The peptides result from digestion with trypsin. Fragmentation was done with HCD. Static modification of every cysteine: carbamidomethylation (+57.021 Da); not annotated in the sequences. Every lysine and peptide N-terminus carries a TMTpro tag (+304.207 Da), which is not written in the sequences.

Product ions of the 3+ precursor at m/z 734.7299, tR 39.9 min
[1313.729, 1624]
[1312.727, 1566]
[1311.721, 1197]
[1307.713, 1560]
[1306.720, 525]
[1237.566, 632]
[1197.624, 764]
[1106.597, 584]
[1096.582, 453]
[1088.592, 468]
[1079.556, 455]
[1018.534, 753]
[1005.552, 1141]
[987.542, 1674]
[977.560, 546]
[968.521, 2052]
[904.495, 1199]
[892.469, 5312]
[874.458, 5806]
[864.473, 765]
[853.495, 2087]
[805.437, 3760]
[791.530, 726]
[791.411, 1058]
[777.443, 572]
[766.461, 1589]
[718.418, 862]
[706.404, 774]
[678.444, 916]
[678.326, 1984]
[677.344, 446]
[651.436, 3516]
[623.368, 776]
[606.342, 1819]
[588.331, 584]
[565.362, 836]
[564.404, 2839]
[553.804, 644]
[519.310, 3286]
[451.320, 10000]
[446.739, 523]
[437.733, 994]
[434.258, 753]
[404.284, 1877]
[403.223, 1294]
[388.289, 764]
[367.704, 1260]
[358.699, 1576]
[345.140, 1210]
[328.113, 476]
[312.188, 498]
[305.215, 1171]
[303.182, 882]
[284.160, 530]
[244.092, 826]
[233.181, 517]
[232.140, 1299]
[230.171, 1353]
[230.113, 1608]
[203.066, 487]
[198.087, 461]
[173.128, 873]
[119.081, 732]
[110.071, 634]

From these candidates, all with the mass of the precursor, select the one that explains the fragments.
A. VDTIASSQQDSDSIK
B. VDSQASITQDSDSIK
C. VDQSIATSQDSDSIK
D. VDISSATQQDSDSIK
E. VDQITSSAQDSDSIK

It's B: VDSQASITQDSDSIK. Counting the matched b and y ions gives 10 for A, 15 for B, 10 for C, 10 for D and 10 for E.

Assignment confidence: high
Fragment assignments:
- y1, 451.320
- b6-H2O, 874.458
- b6, 892.469
- b5, 805.437
- y3, 651.436
- b2, 519.310
- y2, 564.404
- y5, 853.495
- y6, 968.521
- b1, 404.284
- b3, 606.342
- b7-H2O, 987.542
- TQ internal, 230.113
- y4, 766.461
- TQD internal, 345.140
- cleaved tag, 305.215
- b7, 1005.552
- QD internal, 244.092
- a6, 864.473
- y8, 1197.624
- b3-H2O, 588.331
- b8, 1106.597
- a5, 777.443
- a7, 977.560
- DS internal, 203.066
- b8-H2O, 1088.592
- y7-NH3, 1079.556
- y7, 1096.582